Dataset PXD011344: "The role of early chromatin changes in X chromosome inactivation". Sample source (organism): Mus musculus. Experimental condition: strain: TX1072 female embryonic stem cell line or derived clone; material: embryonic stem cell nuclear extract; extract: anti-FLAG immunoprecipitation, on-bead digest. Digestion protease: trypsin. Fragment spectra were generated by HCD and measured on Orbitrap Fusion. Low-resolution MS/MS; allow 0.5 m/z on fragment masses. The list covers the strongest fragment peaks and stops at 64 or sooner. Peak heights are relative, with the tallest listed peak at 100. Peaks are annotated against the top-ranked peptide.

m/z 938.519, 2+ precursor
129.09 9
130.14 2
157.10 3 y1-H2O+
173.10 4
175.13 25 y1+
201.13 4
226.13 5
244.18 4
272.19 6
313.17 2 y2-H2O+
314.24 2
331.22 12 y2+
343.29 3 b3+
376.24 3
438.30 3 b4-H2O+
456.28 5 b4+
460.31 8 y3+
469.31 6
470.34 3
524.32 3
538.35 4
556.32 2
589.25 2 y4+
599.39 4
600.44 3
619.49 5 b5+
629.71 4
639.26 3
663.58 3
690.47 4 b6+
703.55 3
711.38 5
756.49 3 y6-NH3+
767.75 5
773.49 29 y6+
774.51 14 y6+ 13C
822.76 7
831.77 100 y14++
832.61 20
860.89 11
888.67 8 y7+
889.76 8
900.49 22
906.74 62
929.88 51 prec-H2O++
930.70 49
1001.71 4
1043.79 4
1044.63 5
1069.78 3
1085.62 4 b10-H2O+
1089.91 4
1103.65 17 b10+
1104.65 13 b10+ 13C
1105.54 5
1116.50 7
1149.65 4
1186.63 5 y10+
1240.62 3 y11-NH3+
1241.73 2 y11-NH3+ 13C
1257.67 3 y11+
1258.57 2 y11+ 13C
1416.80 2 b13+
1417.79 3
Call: VDKLYAGLKDLAEERR
Posterior probability: 99%
Lower-ranked matches: none found
Mods: none
Calculated monoisotopic mass: 1875.0214 Da
Explained intensity: 52%
Bonds covered: 11 of 15
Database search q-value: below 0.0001
From protein: Spectrin beta chain, non-erythrocytic 1 (Sptbn1, Q62261)
Location: 1676-1691
Organism: Mus musculus
Measured neutral mass: 1875.023 Da